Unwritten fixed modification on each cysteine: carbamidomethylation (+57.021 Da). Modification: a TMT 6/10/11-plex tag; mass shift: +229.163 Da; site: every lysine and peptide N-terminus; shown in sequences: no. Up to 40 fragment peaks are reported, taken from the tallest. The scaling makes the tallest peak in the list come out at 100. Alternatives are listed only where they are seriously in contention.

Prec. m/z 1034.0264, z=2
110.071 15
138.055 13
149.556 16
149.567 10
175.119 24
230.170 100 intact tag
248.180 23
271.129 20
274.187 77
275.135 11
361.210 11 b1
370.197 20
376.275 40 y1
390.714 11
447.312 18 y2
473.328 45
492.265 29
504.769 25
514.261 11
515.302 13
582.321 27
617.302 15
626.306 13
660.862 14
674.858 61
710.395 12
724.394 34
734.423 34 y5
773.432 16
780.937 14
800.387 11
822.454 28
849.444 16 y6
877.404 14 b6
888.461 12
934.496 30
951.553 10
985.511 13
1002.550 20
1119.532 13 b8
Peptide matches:
- MSGGWELEVN[Deamidated]GTEAK [very strong, 99%]
Mods: deamidation on N10; Theoretical neutral mass: 2066.0396 Da; Precursor mass error: -0.7 ppm; Matched intensity: 26%; Cleavages seen: 7 of 14; Measured neutral mass: 2066.038 Da

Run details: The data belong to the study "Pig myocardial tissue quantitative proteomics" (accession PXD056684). Organism(s): Sus scrofa domesticus. Recorded for this sample: strain: Large White; material: myocardial tissue. Peptides were produced with trypsin as the protease. Measured on Orbitrap Fusion (HCD).